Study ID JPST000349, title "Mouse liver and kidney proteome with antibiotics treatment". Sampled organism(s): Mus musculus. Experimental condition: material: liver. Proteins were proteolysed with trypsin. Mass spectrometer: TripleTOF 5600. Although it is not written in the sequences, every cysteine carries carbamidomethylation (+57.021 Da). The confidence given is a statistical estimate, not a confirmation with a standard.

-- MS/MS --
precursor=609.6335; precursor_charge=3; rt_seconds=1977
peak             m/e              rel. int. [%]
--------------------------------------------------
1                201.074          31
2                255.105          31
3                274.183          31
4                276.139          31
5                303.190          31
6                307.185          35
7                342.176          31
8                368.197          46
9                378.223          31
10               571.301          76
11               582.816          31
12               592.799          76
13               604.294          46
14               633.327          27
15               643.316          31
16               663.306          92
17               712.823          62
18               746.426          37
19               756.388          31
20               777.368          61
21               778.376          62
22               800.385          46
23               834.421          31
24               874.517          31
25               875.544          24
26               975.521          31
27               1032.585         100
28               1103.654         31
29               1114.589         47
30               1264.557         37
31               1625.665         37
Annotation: y(2) = 274.183 | y(5) = 663.306 | y(6) = 800.385 | y(9)^2+ = 592.799 | y(12)^2+ = 778.376 | b(5) = 643.316 | b(11)^2+ = 712.823 | b(12)^2+ = 777.368 | b(2)-NH3 = 255.105 | b(3)-NH3 = 368.197
Top candidate: DRLEEVREHMEEVR 90%
Mods: none
Chemical formula: C74H123N25O27S
Monoisotopic mass: 1825.8741 Da
Intensity explained: 40%
Cleavages seen: 6 of 13
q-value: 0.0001
Source protein: Apolipoprotein E (Apoe, P08226)
Protein positions: 237-250
Species: Mus musculus
Neutral mass: 1825.879 Da
Order not fixed by the main ion series: D1-R2, L3-E5, V6-E8, M10-E11, V13-R14